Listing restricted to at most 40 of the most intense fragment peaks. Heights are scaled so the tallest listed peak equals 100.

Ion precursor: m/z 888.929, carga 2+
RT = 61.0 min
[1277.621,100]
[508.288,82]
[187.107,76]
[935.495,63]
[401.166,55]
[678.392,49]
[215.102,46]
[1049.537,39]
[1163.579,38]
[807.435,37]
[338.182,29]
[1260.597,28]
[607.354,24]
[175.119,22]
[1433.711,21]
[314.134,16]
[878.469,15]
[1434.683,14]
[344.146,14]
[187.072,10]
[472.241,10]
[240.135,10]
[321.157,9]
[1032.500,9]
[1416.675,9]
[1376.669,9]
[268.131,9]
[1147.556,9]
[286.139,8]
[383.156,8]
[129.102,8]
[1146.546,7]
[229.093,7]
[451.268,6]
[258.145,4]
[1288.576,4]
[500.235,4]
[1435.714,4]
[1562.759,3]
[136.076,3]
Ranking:
* DVEGVNNNGAEAVGLYR (99%)
Elemental formula: C74H117N23O28
Theoretical neutral mass: 1775.8438 Da
Share of listed intensity explained: 92%
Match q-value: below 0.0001
Protein match: Phosphoenolpyruvate-protein phosphotransferase (ptsI, P45595)
Residues: 282-298
Precursor neutral mass: 1775.843 Da
Fragment annotation: 175.119 = y1, 338.182 = y2, 451.268 = y3, 508.288 = y4, 607.354 = y5, 678.392 = y6, 807.435 = y7, 878.469 = y8, 935.495 = y9, 1049.537 = y10, 1163.579 = y11, 1277.621 = y12, 1433.711 = y14, 1562.759 = y15, 215.102 = b2, 344.146 = b3, 401.166 = b4, 500.235 = b5, 321.157 = y2-NH3, 1146.546 = y11-NH3, 1260.597 = y12-NH3, 1416.675 = y14-NH3, 383.156 = b4-H2O, 187.107 = a2, 472.241 = a5, 187.072 = EG internal, 229.093 = NN internal, 268.131 = VEG-H2O internal, 286.139 = VEG internal, 136.076 = imm(Y), 1147.556 = y11-NH3 M+1

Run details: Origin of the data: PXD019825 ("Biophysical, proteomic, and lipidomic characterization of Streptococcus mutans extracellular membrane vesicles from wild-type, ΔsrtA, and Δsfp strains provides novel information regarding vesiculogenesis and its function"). The biological source of the sample is Streptococcus mutans serotype C. Conditions of this sample: material: cytoplasmic membrane; medium: Terleckyj defined medium; genotype: sfp deletion. The digestion used trypsin. For these measurements the instrument was Q Exactive HF.